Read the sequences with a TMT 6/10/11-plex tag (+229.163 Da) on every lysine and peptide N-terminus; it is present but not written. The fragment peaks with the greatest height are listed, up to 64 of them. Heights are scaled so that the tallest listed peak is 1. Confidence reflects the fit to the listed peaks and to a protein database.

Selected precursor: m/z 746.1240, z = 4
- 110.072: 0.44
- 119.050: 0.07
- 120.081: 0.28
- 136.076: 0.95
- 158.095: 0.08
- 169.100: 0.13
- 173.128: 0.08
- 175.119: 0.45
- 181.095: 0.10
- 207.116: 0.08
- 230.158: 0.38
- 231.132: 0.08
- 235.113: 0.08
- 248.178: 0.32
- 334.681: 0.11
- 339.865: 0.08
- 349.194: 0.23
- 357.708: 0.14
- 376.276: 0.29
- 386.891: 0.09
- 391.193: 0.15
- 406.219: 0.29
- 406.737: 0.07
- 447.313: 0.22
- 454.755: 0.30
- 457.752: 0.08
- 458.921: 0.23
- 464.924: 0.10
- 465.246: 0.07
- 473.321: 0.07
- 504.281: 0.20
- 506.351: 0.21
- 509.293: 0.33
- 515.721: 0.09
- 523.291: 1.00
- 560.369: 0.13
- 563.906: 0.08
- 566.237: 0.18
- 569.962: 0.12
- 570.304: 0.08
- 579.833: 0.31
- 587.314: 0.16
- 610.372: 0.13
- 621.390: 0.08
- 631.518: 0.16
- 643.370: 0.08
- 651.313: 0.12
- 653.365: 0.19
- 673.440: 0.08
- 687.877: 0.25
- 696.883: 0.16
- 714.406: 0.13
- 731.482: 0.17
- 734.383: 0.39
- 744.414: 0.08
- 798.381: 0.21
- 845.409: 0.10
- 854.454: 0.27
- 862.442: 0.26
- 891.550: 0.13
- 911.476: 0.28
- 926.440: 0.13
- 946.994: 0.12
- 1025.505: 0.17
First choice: RQEAPPHIFSISDNAYQFM[Oxidation]LTDR (confidence 99%)
Formula: C129[13C]4H202N35[15N]O40S; Calculated mass: 2980.4704 Da; Precursor mass error: -1.2 ppm; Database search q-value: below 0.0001; Precursor neutral mass: 2980.467 Da
Assignments:
175.12: y1
391.19: y3
504.28: y4
651.31: y5
798.38: y6
926.44: y7
643.37: b3
714.41: b4
357.71: b4++
523.29: b7++
349.19: b7+++
579.83: b8++
386.89: b8+++
653.37: b9++
696.88: b10++
464.92: b10+++
854.45: b13++
911.48: b14++
946.99: b15++
587.31: y5-CH4SO
734.38: y6-CH4SO
862.44: y7-CH4SO
1025.51: y8-CH4SO
687.88: b10-H2O++
744.41: b11-H2O++
110.07: H immonium
120.08: F immonium
136.08: Y immonium

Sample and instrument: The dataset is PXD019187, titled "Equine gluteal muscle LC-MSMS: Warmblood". The origin of the sample is Equus caballus. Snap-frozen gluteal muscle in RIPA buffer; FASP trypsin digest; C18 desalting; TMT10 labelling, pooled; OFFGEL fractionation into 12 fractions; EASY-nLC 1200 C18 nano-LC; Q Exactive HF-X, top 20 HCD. Sample details: strain: Warmblood; material: gluteus medius muscle; mixed groups: myofibrillar myopathy and control horses in one TMT10 set; extract: RIPA buffer protein extract, tryptic peptides. Proteins were digested with trypsin.